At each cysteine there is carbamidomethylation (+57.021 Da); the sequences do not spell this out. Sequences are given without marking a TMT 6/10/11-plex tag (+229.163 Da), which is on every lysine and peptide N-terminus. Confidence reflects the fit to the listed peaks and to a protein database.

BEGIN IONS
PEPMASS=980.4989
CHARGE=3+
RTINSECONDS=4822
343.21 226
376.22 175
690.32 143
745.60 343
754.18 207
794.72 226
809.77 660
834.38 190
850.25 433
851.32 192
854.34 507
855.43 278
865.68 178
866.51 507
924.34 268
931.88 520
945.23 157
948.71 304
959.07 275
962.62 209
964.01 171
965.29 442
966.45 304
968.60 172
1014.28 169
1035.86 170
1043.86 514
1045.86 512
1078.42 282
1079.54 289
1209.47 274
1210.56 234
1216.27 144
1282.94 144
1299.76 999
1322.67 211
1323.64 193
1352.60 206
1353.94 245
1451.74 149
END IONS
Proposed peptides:
#1 LPAPMDCPAGLHQLMLDCWQK, 99%
Chemical formula: C124[13C]8H209N31[15N]2O34S4
Precursor error: +0.6 ppm
Backbone bonds with an ion: 13 of 20
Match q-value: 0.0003
Species: Homo sapiens
Measured neutral mass: 2938.475 Da
Residues whose order the peaks leave open: A3-D6, P8-L11, W19-Q20
Explained peaks:
376.22,y1
690.32,y3
850.25,y4
965.29,y5
1078.42,y6
1209.47,y7
1322.67,y8
794.72,y10²⁺
1043.86,y15²⁺
834.38,y19³⁺
343.21,b1
854.34,b6
1014.28,b7
1352.60,b11
745.60,b12²⁺
809.77,b13²⁺
865.68,b14²⁺
931.88,b15²⁺
1045.86,b17²⁺
1282.94,b20²⁺
851.32,y4 iso1
855.43,b6 iso1
966.45,y5 iso1
1210.56,y7 iso1
1323.64,y8 iso1

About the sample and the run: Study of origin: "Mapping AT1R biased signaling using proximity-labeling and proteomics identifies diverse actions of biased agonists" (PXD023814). Species of origin: Homo sapiens. Recorded for this sample: material: cells (streptavidin-enriched proximity-labeled proteins); genotype: doxycycline-inducible AT1R-APEX overexpression; extract: biotin-streptavidin enrichment; method: TMT multiplexed labeling, Orbitrap. The digestion used trypsin. The fragments were produced by CID. Fragment masses are of low resolution, good to about 0.5 m/z.